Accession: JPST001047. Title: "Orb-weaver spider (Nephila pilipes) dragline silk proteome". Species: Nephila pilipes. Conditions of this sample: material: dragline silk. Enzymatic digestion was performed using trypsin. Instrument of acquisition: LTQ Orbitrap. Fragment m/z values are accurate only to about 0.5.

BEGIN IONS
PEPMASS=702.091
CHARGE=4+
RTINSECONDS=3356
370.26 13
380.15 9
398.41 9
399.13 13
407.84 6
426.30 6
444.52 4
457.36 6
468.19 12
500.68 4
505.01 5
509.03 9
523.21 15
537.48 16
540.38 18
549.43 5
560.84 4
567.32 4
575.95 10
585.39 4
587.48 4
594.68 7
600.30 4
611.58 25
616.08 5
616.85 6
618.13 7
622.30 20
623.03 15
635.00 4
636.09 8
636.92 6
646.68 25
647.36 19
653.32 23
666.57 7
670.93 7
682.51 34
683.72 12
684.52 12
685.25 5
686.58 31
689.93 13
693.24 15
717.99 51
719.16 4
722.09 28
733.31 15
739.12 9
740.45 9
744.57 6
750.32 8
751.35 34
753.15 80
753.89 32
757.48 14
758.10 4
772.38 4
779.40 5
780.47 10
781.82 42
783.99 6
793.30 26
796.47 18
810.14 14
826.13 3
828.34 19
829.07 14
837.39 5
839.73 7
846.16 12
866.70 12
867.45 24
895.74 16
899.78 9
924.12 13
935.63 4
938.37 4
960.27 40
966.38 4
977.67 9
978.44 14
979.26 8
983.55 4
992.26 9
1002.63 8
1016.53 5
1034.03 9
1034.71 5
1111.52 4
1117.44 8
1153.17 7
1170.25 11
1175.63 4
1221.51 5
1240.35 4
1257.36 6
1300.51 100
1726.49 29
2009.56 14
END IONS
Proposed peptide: GPGQQGPGGSGGAAAAAAAAGGLGGYGPGQQGPR
Confidence in the match: confident, 99%
Not ruled out: none found
Modified residues: none | Calculated monoisotopic mass: 2804.3339 Da | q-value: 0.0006 | Neutral mass: 2804.335 Da | Order taken from the database: G1-Q5, G6-P7, G8-S10, G11-A13, P28-G29, Q31-R34
Marked peaks:
1300.51	y14
753.15	b20++
717.99	b19++
781.82	b21++
682.51	b18++
686.58	y15++
793.30	y18++
646.68	b17++
622.30	b7
828.34	y19++
540.38	b14++
796.47	y8
537.48	y11++
895.74	b24++
810.14	b22++
757.48	y17++
370.26	y7++
924.12	b25++
468.19	b5
866.70	b23++
575.95	b15++
509.03	y10++
1034.03	b27++
992.26	y24++
899.78	y21++
739.12	y7
457.36	y4
1221.51	b16
779.40	y8-NH3
1016.53	y10
567.32	y5-H2O
585.39	y5